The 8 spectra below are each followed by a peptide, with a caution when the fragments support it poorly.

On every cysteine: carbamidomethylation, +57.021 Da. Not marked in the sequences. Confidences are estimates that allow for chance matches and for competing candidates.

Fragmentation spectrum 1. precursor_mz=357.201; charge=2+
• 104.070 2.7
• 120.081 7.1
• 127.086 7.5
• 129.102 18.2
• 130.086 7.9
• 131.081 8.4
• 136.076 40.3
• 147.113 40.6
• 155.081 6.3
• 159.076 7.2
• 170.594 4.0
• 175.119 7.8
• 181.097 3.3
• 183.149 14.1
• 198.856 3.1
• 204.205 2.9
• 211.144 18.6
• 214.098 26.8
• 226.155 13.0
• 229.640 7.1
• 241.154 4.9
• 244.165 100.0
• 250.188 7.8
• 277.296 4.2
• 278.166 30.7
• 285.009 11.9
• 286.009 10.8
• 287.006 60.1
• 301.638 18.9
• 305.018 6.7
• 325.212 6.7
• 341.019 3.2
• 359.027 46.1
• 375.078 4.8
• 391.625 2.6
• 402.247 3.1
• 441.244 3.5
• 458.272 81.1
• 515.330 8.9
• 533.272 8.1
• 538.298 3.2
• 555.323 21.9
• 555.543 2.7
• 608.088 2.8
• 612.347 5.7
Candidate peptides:
1) TGPP(+15.99)GLR 0.60
Fragment ions:
| m/z | ion |
|---|---|
| 175.119 | y1 |
| 458.272 | y4 |
| 229.640 | y4++ |
| 555.323 | y5 |
| 278.166 | y5++ |
| 612.347 | y6 |
| 159.076 | b2 |
| 441.244 | y4-NH3 |
| 538.298 | y5-NH3 |
| 131.081 | a2 |

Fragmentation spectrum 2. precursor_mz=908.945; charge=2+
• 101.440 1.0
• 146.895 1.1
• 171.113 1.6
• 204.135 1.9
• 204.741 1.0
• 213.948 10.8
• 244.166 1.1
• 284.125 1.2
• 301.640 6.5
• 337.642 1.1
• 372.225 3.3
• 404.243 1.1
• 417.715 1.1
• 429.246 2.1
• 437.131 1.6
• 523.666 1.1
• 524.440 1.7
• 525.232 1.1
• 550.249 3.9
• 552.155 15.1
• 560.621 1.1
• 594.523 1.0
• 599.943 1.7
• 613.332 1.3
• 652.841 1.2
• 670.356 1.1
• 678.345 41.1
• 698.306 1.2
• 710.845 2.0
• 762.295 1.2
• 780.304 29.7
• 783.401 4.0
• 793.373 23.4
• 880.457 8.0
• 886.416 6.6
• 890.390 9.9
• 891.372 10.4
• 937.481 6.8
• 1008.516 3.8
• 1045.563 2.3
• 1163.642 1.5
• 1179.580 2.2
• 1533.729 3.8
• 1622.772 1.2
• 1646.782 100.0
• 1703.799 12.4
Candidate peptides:
1) LGP(+15.99)P(+15.99)GPSGNAGPP(+15.99)GPSGPAGK 0.75
Fragment ions:
| m/z | ion |
|---|---|
| 204.135 | y2 |
| 372.225 | y4 |
| 429.246 | y5 |
| 613.332 | y7 |
| 670.356 | y8 |
| 783.401 | y9 |
| 880.457 | y10 |
| 937.481 | y11 |
| 1008.516 | y12 |
| 1179.580 | y14 |
| 710.845 | y17++ |
| 1533.729 | y18 |
| 1646.782 | y19 |
| 1703.799 | y20 |
| 171.113 | b2 |
| 284.125 | internal-GP(+15.99)P(+15.99) |
| 525.232 | internal-P(+15.99)P(+15.99)GPSG |

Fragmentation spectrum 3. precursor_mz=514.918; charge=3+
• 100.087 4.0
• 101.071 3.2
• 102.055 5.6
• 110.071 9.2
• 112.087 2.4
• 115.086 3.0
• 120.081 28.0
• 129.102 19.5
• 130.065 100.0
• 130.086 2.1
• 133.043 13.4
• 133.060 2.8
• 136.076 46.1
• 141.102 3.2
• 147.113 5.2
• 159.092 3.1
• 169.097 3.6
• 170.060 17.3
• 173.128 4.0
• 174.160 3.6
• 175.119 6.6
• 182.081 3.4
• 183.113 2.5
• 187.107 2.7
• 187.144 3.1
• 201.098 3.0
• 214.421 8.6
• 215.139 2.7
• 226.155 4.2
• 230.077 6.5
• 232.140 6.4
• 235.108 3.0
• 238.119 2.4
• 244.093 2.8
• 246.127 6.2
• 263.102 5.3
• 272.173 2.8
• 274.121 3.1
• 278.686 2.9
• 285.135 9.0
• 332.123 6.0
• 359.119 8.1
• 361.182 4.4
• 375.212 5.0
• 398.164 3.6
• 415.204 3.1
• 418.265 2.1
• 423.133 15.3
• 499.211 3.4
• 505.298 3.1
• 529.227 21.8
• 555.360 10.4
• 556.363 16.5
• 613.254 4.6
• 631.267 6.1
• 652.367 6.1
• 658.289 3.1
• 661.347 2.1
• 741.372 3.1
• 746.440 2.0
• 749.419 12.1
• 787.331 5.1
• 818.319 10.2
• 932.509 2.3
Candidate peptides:
1) HFMTNYPFSTAVK 0.99
Modifications: none
Protein's organism: Xenopus laevis
Fragment ions:
| m/z | ion |
|---|---|
| 147.113 | y1 |
| 418.265 | y4 |
| 505.298 | y5 |
| 652.367 | y6 |
| 749.419 | y7 |
| 375.212 | y7++ |
| 285.135 | b2 |
| 631.267 | b5 |
| 129.102 | y1-H2O |
| 130.086 | y1-NH3 |
| 398.164 | b3-H2O |
| 499.211 | b4-H2O |
| 613.254 | b5-H2O |
| 110.071 | imm. H |
| 120.081 | imm. F |
| 136.076 | imm. Y |

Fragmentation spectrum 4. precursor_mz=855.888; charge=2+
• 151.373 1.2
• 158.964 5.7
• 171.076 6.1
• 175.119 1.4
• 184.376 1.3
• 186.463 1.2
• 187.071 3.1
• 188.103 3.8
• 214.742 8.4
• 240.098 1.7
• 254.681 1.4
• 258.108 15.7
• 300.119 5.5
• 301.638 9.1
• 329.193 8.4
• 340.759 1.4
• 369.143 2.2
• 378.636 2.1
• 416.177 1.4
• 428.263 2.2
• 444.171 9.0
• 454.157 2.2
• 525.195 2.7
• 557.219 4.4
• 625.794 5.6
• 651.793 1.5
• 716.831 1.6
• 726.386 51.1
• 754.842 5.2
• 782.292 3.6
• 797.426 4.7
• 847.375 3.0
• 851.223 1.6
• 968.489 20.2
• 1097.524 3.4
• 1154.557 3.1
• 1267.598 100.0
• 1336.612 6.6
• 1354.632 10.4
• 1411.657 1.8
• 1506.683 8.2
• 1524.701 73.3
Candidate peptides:
1) GEP(+15.99)GSP(+15.99)GENGAP(+15.99)GQVGPR 0.75
Fragment ions:
| m/z | ion |
|---|---|
| 175.119 | y1 |
| 329.193 | y3 |
| 428.263 | y4 |
| 726.386 | y7 |
| 797.426 | y8 |
| 968.489 | y10 |
| 1097.524 | y11 |
| 1154.557 | y12 |
| 1267.598 | y13 |
| 1354.632 | y14 |
| 1411.657 | y15 |
| 1524.701 | y16 |
| 187.071 | b2 |
| 300.119 | b3 |
| 444.171 | b5 |
| 557.219 | b6 |
| 625.794 | y13-NH3++ |
| 1336.612 | y14-H2O |
| 1506.683 | y16-H2O |
| 416.177 | a5 |
| 847.375 | prec-NH3++ |
| 171.076 | internal-P(+15.99)G |
| 240.098 | internal-P(+15.99)GS-H2O |
| 258.108 | internal-P(+15.99)GS |

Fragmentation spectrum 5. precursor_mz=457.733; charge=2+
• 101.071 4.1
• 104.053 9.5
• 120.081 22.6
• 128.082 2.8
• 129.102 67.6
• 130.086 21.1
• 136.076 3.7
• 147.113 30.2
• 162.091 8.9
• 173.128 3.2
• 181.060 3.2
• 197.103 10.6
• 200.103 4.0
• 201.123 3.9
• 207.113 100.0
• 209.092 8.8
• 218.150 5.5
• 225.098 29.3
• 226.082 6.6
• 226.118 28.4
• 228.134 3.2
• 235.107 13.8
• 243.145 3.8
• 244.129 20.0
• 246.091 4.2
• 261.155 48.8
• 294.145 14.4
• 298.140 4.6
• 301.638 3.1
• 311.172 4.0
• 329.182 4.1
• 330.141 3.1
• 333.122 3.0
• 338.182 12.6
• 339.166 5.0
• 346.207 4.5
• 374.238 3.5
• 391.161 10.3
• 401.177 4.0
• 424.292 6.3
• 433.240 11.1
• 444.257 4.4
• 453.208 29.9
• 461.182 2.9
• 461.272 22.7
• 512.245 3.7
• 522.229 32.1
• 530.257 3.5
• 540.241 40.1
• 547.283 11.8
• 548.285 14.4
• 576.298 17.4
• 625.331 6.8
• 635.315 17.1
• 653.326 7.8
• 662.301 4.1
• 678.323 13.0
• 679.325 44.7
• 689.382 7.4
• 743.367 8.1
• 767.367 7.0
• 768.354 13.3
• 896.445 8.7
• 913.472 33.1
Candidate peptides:
1) QN(-17.03)LDSINK 0.45
2) Q(-17.03)NLDSINK 0.30
The fragments leave the site open.
Fragment ions (first sequence):
| m/z | ion |
|---|---|
| 147.113 | y1 |
| 261.155 | y2 |
| 374.238 | y3 |
| 461.272 | y4 |
| 576.298 | y5 |
| 689.382 | y6 |
| 226.082 | b2 |
| 339.166 | b3 |
| 768.354 | b7 |
| 129.102 | y1-H2O |
| 130.086 | y1-NH3 |
| 243.145 | y2-H2O |
| 244.129 | y2-NH3 |
| 101.071 | a1 |
| 311.172 | a3 |

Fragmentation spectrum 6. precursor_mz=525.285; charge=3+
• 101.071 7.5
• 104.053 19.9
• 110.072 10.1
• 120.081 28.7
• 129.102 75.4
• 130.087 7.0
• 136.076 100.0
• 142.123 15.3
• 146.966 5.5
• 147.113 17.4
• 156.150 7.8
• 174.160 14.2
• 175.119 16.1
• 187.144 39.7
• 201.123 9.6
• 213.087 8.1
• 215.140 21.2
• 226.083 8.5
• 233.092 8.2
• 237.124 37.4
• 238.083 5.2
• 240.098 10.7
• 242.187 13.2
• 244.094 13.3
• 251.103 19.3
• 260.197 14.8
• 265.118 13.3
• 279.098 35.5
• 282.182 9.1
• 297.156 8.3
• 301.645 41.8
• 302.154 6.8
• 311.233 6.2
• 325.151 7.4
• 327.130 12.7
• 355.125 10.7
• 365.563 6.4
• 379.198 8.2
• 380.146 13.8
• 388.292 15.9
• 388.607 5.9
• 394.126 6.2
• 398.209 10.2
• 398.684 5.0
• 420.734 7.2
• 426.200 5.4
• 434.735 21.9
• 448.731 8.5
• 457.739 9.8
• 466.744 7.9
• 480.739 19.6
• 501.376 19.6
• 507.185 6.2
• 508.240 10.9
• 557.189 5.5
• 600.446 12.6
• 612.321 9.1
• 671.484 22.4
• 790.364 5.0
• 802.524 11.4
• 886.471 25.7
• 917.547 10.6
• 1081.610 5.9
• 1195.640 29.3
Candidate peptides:
1) LTYDYDMAVIKLK selected as M+1 0.99
Modifications: none
Protein's organism: Xenopus laevis
Fragment ions:
| m/z | ion |
|---|---|
| 147.113 | y1 |
| 260.197 | y2 |
| 388.292 | y3 |
| 501.376 | y4 |
| 600.446 | y5 |
| 671.484 | y6 |
| 802.524 | y7 |
| 917.547 | y8 |
| 1195.640 | y10 |
| 215.140 | b2 |
| 129.102 | y1-H2O |
| 130.087 | y1-NH3 |
| 242.187 | y2-H2O |
| 187.144 | a2 |
| 302.154 | internal-MAV |
| 380.146 | internal-TYD |
| 394.126 | internal-DYD |
| 557.189 | internal-YDYD |
| 104.053 | imm. M |
| 136.076 | imm. Y |

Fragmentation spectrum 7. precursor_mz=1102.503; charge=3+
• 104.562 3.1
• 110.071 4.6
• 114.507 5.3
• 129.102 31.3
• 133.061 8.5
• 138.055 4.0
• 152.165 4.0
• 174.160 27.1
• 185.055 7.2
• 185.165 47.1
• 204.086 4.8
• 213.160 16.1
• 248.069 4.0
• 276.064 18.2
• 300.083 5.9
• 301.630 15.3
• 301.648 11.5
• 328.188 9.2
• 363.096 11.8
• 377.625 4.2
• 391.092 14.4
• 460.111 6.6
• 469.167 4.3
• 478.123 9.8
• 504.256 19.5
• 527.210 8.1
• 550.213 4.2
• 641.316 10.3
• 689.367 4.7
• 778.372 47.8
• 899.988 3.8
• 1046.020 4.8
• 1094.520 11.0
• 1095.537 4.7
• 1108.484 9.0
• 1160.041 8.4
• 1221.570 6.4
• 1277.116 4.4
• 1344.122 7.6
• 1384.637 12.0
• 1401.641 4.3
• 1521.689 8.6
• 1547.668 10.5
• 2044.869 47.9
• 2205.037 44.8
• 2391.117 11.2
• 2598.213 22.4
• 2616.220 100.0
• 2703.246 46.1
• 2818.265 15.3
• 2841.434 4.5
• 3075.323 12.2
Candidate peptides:
1) IVDCDSPEANDAALEALHYINTN(+0.98)HHHGYK 0.75
2) IVDCDSPEANDAALEALHYIN(+0.98)TNHHHGYK 0.20
The fragments leave the site open.
Fragment ions (first sequence):
| m/z | ion |
|---|---|
| 504.256 | y4 |
| 641.316 | y5 |
| 778.372 | y6 |
| 1108.484 | y9 |
| 1221.570 | y10 |
| 1384.637 | y11 |
| 1521.689 | y12 |
| 2205.037 | y19 |
| 1160.041 | y20++ |
| 2616.220 | y23 |
| 2703.246 | y24 |
| 2818.265 | y25 |
| 213.160 | b2 |
| 328.188 | b3 |
| 1401.641 | b25++ |
| 129.102 | y1-H2O |
| 1094.520 | y19-NH3++ |
| 2598.213 | y23-H2O |
| 3075.323 | y27-H2O |
| 185.165 | a2 |
| 248.069 | internal-DC-CO |
| 276.064 | internal-DC |
| 363.096 | internal-CDS |
| 391.092 | internal-DCD |
| 478.123 | internal-DCDS |
| 527.210 | internal-N(+0.98)HHH |
| 110.071 | imm. H |

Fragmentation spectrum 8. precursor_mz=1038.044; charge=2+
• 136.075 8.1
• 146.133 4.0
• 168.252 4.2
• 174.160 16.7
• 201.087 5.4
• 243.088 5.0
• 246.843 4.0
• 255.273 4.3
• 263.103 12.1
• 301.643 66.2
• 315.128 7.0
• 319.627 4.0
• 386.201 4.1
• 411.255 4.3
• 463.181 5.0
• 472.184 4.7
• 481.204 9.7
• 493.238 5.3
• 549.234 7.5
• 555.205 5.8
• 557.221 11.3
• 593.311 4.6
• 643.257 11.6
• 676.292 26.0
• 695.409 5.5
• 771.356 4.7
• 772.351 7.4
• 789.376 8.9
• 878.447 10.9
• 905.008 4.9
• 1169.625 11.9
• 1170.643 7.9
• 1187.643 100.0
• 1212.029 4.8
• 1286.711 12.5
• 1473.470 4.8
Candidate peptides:
1) DFAENVLVPLNTGIVSGW(+15.99)K 0.35
Fragment ions:
| m/z | ion |
|---|---|
| 493.238 | y4 |
| 1187.643 | y11 |
| 1286.711 | y12 |
| 263.103 | b2 |
| 463.181 | b4 |
| 676.292 | b6 |
| 789.376 | b7 |
| 1169.625 | y11-H2O |
| 771.356 | b7-H2O |
| 772.351 | b7-NH3 |
| 201.087 | internal-AE |
| 315.128 | internal-AEN |
| 386.201 | internal-LNTG |

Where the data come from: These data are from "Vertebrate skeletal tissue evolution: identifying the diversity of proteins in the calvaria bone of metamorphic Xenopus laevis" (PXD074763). Source species: Xenopus laevis. The proteins were cleaved with trypsin. The peptides were measured on Q Exactive HF-X. Fragment m/z values are singly charged equivalents where a charge could be assigned, and as recorded otherwise.